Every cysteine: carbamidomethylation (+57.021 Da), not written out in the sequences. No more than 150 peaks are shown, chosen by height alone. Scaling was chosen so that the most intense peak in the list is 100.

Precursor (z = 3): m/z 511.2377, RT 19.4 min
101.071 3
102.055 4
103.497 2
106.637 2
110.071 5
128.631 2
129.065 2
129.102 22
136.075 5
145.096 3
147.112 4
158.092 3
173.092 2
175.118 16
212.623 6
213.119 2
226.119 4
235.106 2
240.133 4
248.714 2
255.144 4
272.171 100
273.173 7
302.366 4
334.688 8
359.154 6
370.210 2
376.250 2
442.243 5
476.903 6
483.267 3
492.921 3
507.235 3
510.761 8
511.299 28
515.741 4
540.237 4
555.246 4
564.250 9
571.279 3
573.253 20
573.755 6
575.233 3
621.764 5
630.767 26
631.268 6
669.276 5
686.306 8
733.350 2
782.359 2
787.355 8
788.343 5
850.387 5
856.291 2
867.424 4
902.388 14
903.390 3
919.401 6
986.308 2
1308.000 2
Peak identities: 175.118 -> y(1) +R; 272.171 -> y(2) +P; 686.306 -> b(6); 787.355 -> b(7) +T; 902.388 -> b(8) +D; 515.741 -> b(9)²⁺ +K; 573.253 -> b(10)²⁺ +D; 630.767 -> b(11)²⁺ +D; 158.092 -> y(1)-NH3; 255.144 -> y(2)-NH3; 540.237 -> b(5)-NH3; 669.276 -> b(6)-NH3; 507.235 -> b(9)-NH3²⁺; 564.250 -> b(10)-H2O²⁺; 621.764 -> b(11)-H2O²⁺; 359.154 -> int DKD; 442.243 -> int GERV; 102.055 -> Imm-E; 273.173 -> y(2) M+1; 573.755 -> b(10)²⁺ M+1; 631.268 -> b(11)²⁺ M+1; 903.390 -> b(8) M+1
Assignment: DGERVETDKDDPR
Match confidence: confident, 99%
PTMs: none | Molecular formula: C60H98N20O27 | Calculated mass: 1530.6910 Da | Precursor mass error: +0.2 ppm | Share of listed intensity explained: 60% | Bond coverage: 7 of 12 | Order not shown by the fragments: D1-E6

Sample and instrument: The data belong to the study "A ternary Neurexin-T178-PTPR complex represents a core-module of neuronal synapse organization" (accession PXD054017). The study's record names Mus musculus and Rattus norvegicus. Experimental condition: material: brain membrane fraction; treatment: none (input membranes); method: Q Exactive HF-X, HCD top25. The proteins were cleaved with trypsin. Dissociation method: HCD.